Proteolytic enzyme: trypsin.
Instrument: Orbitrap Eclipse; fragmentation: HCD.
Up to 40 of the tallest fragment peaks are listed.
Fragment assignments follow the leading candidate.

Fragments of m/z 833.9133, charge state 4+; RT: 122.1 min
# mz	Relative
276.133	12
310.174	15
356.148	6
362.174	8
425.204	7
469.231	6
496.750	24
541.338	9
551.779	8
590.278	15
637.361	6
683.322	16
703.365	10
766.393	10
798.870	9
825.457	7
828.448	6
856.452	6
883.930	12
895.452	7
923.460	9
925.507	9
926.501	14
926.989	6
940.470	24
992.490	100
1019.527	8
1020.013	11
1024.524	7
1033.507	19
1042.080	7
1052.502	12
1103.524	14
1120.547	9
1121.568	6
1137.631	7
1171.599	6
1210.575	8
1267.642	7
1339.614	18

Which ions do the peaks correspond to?
* 310.174 = y2
* 425.204 = y3
* 637.361 = y5
* 766.393 = y6
* 895.452 = y7
* 992.490 = y8
* 496.750 = y8(2+)
* 1120.547 = y9
* 1267.642 = y10
* 923.460 = b9
* 1052.502 = b10
* 1210.575 = b12
* 1339.614 = b13
* 798.870 = b15(2+)
* 883.930 = b17(2+)
* 940.470 = b18(2+)
* 1033.507 = b19(2+)
* 1103.524 = y9-17
* 551.779 = y9-18(2+)
* 1024.524 = b19-18(2+)
* 276.133 = internal FQ
* 469.231 = internal PEEL
* 683.322 = internal PEELVD

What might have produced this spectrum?
NIIHGSDSVESAEKEIGLWFQPEELVDYK (0.99)